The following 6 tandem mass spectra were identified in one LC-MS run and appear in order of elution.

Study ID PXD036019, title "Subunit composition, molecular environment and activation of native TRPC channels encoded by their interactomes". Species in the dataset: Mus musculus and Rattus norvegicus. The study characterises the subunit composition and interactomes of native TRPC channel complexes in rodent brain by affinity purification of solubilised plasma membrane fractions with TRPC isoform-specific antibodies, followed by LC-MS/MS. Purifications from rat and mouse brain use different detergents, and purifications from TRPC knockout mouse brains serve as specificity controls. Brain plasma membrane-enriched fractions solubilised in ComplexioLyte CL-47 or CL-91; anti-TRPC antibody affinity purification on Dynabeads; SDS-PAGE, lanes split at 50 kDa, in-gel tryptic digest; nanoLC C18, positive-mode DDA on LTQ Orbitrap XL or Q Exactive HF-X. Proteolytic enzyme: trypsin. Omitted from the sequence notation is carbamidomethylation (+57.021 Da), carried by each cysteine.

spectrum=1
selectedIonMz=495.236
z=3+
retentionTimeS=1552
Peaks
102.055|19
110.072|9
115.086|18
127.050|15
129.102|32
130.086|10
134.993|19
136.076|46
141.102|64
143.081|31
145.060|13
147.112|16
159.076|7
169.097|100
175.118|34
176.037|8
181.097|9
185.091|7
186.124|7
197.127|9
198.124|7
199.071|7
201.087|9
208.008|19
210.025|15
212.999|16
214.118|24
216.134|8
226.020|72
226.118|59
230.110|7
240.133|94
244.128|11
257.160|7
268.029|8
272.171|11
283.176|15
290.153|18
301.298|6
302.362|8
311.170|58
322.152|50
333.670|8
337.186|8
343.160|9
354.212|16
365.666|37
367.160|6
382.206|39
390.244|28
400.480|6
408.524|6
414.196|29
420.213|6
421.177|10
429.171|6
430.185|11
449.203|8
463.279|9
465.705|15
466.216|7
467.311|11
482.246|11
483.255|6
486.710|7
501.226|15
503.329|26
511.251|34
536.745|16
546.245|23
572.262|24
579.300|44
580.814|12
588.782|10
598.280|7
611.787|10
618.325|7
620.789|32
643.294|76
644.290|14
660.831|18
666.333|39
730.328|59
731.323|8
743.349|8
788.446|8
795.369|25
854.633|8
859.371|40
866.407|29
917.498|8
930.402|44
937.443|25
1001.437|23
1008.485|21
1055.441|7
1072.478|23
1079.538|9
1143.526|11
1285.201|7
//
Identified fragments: y1+ +R = 175.118, y3++ +M(ox)H = 230.110, y4+ +S = 546.245, y5+ +P = 643.294, y5++ = 322.152, y6+ +S = 730.328, y6++ = 365.666, y7+ +E = 859.371, y7++ = 430.185, y8+ +A = 930.402, y8++ = 465.705, y9+ +A = 1001.437, y9++ = 501.226, y10+ +A = 1072.478, y10++ = 536.745, y11+ +A = 1143.526, y11++ = 572.262, y12++ +P = 620.789, y12+++ = 414.196, b2+ +GS = 145.060, b3+ +V = 244.128, b6+ +PAA = 483.255, y4-CH4SO+ = 482.246, y5-CH4SO+ = 579.300, y5-CH4SO++ = 290.153, y6-CH4SO+ = 666.333, y6-CH4SO++ = 333.670, y7-CH4SO+ = 795.369, y8-CH4SO+ = 866.407, y9-CH4SO+ = 937.443, y10-CH4SO+ = 1008.485, y12-CH4SO++ = 588.782, y12-H2O++ = 611.787, b2-H2O+ = 127.050, b3-H2O+ = 226.118, a3+ = 216.134, internal AAA = 214.118, internal PAA = 240.133, internal PAAA = 311.170, internal AAAE = 343.160, internal PAAAA = 382.206, internal PAAAAE = 511.251, immonium E = 102.055, immonium H = 110.072, y5+ isotope = 644.290, y6+ isotope = 731.323
Proposed peptide: GSVPAAAAESPSM(ox)HR - 0.99
Calculated mass: 1482.6885 Da
Precursor neutral mass: 1482.686 Da

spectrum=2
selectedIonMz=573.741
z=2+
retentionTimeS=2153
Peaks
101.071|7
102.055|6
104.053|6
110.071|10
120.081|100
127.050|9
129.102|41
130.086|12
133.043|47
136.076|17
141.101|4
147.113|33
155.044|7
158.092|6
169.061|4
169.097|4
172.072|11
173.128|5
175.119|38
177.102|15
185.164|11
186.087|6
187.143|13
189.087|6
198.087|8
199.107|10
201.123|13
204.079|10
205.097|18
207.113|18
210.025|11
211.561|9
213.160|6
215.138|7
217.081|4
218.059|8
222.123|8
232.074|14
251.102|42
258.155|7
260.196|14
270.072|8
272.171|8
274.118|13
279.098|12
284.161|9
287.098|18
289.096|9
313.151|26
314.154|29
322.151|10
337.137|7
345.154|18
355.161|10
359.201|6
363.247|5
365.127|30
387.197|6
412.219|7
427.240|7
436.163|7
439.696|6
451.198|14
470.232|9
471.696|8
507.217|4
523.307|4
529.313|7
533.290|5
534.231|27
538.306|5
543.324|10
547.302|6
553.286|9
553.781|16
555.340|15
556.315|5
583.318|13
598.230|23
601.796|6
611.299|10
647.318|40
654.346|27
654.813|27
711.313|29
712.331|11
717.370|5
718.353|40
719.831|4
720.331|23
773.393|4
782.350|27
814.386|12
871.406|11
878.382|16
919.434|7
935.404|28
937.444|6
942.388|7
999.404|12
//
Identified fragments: y1+ +R = 175.119, y2+ +M(ox) = 322.151, y3+ +E = 451.198, y4+ +M(ox) = 598.230, y5+ +L = 711.313, y6+ +A = 782.350, y7+ +C = 942.388, y7++ = 471.696, y8+ +G = 999.404, b2+ +FG = 205.097, b3+ +C = 365.127, b4+ +A = 436.163, y1-NH3+ = 158.092, y2-CH4SO+ = 258.155, y3-CH4SO+ = 387.197, y4-CH4SO+ = 534.231, y5-CH4SO+ = 647.318, y6-CH4SO+ = 718.353, y7-CH4SO+ = 878.382, y7-CH4SO++ = 439.696, y8-CH4SO+ = 935.404, a2+ = 177.102, internal GCA = 289.096, internal CAL = 345.154, immonium E = 102.055, immonium M = 104.053, immonium F = 120.081, immonium C(cam) = 133.043
Proposed peptide: FGCALM(ox)EM(ox)R - 0.99
Calculated mass: 1145.4668 Da
Precursor neutral mass: 1145.467 Da

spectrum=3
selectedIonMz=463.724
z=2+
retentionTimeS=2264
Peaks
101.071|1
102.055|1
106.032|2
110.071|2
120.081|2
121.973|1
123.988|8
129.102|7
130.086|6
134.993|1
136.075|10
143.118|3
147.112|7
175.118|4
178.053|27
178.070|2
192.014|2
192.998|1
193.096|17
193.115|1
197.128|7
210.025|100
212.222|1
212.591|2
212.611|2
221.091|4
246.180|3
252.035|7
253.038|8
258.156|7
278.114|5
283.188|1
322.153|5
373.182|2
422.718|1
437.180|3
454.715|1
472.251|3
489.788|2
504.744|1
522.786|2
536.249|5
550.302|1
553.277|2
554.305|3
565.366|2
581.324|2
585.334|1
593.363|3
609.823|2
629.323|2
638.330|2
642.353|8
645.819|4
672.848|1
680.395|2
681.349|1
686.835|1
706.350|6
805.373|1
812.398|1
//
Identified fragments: y1+ +R = 175.118, y2+ +M(ox) = 322.153, y3+ +D = 437.180, y4+ +V = 536.249, y6+ +GL = 706.350, b2+ +GY = 221.091, b3+ +G = 278.114, y2-CH4SO+ = 258.156, y5-CH4SO+ = 585.334, y6-CH4SO+ = 642.353, b4-H2O+ = 373.182, b5-H2O+ = 472.251, a2+ = 193.096, parent-H2O++ = 454.715, immonium Y = 136.075
Proposed peptide: GYGLVDM(ox)R - 0.99
Calculated mass: 925.4328 Da
Organism: Mus musculus
Precursor neutral mass: 925.433 Da

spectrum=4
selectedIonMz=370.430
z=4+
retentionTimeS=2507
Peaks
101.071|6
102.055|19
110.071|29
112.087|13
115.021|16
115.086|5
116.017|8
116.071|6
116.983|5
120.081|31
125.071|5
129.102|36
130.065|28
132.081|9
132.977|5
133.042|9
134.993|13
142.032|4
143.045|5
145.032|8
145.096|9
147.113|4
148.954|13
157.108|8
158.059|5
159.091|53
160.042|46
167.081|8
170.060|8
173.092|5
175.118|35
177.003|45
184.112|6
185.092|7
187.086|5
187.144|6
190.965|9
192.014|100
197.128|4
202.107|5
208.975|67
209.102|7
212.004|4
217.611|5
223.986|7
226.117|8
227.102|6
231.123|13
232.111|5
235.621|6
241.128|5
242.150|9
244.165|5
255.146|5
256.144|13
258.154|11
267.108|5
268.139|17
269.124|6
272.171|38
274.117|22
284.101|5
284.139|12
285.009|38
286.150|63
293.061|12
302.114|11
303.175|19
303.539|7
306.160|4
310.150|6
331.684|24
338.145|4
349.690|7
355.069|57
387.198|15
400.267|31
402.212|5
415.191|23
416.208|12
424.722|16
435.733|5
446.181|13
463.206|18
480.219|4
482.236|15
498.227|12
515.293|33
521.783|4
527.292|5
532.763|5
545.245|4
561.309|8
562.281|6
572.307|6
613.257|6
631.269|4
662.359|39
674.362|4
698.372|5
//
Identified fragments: y1+ +R = 175.118, y2+ +P = 272.171, y3+ +K = 400.267, y4+ +D = 515.293, y4++ = 258.154, y5+ +F = 662.359, y5++ = 331.684, y6++ +W = 424.722, y7++ +D = 482.236, y8++ +T = 532.763, b2+ +RE = 286.150, b3+ +E = 415.191, b5+ +TD = 631.269, y1-H2O+ = 157.108, y2-NH3+ = 255.146, y6-NH3++ = 416.208, b2-H2O+ = 268.139, b2-NH3+ = 269.124, b4-H2O+ = 498.227, b5-H2O+ = 613.257, a3+ = 387.198, immonium E = 102.055, immonium R-NH3 = 112.087, immonium F = 120.081, immonium W = 159.091
Proposed peptide: REETDWFDKPR - 0.99
Calculated mass: 1477.6950 Da
Precursor neutral mass: 1477.691 Da

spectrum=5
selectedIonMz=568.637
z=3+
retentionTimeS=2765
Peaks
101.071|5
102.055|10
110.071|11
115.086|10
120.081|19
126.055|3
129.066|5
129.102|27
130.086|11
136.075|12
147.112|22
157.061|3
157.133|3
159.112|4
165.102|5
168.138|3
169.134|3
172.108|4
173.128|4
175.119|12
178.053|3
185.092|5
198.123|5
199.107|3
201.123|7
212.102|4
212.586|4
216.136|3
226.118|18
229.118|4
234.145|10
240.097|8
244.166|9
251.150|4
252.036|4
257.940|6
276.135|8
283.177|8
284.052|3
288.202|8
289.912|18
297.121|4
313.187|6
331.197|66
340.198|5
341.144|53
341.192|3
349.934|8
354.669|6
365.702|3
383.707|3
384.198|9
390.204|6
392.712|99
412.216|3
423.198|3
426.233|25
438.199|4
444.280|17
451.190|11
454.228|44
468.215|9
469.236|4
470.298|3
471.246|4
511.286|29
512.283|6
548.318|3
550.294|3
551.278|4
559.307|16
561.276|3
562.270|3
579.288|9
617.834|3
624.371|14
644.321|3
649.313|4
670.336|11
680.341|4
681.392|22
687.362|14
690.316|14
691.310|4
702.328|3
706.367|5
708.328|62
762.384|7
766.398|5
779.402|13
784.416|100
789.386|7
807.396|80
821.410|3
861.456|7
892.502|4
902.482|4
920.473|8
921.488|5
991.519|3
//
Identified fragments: y1+ +K = 147.112, y2+ +S = 234.145, y3+ +P = 331.197, y4+ +I = 444.280, y5+ +D = 559.307, y6+ +Q = 687.362, y7+ +P = 784.416, y7++ = 392.712, b2+ +(pyro)-QQ = 240.097, b3+ +G = 297.121, b5+ +PG = 451.190, b6+ +K = 579.288, b7+ +E = 708.328, b7++ = 354.669, b8+ +V = 807.396, b9+ +I = 920.473, b15++ = 779.402, y1-H2O+ = 129.102, y1-NH3+ = 130.086, y2-H2O+ = 216.136, y3-H2O+ = 313.187, y6-NH3+ = 670.336, y7-H2O++ = 383.707, y7-NH3++ = 384.198, b6-H2O+ = 561.276, b7-H2O+ = 690.316, b7-NH3+ = 691.310, b8-H2O+ = 789.386, a2+ = 212.102, a5+ = 423.198, a7+ = 680.341, internal PS = 185.092, internal PQ-CO = 198.123, internal EV-CO = 201.123, internal PQ = 226.118, internal EV = 229.118, internal PGK = 283.177, internal GPGK = 340.198, internal PQD = 341.144, internal PGKE = 412.216, internal IPQD = 454.228, internal KEVI = 470.298, internal PGKEV = 511.286, internal PQDIP = 551.278, internal PGKEVI = 624.371, immonium Q = 101.071, immonium E = 102.055, internal PGKEV isotope = 512.283, b9+ isotope = 921.488
Proposed peptide: (pyro)-QQGPGKEVIPQDIPSK - 0.99
Calculated mass: 1702.8890 Da
Organism: Mus musculus
Precursor neutral mass: 1702.889 Da

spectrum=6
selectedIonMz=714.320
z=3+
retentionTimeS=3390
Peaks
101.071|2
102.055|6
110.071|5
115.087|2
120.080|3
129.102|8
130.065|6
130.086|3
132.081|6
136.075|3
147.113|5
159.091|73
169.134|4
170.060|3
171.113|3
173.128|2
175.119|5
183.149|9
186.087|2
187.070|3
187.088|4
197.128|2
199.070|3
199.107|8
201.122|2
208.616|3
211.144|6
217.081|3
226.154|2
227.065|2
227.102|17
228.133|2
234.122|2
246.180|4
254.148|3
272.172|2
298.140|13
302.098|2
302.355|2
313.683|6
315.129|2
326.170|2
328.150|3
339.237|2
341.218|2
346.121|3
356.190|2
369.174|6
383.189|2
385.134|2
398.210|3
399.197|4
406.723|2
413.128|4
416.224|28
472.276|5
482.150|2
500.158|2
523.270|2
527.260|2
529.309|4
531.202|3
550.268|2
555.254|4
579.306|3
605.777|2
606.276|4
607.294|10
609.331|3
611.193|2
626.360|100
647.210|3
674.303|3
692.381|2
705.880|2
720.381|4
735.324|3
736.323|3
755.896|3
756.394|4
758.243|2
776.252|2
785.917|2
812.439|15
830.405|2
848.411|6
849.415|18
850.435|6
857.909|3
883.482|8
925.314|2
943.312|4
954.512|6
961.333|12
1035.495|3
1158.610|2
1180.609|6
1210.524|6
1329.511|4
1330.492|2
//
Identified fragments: y1+ +R = 175.119, y4+ +PSG = 416.224, y4++ = 208.616, y5+ +L = 529.309, y6+ +P = 626.360, y6++ = 313.683, y7+ +W = 812.439, y7++ = 406.723, y8+ +A = 883.482, y9+ +A = 954.512, y11+ +PE = 1180.609, b3+ +EDG = 302.098, b6+ +ESE = 647.210, b7+ +E = 776.252, b9+ +GQ = 961.333, b13+ = 1329.511, y4-H2O+ = 398.210, y4-NH3+ = 399.197, y6-NH3+ = 609.331, b2-H2O+ = 227.065, b4-H2O+ = 413.128, b5-H2O+ = 500.158, b7-H2O+ = 758.243, a1+ = 102.055, a2+ = 217.081, internal PL-CO = 183.149, internal GQ = 186.087, internal GE = 187.070, internal PE-CO = 199.107, internal PL = 211.144, internal PE = 227.102, internal PEA = 298.140, internal EGQ = 315.129, internal ESE = 346.121, internal PEAA = 369.174, internal PEAAW = 555.254, immonium Q = 101.071, immonium W = 159.091
Proposed peptide: EDGESEEGQPEAAWPLPSGR - 0.99
Calculated mass: 2139.9345 Da
Organism: Mus musculus
Precursor neutral mass: 2139.938 Da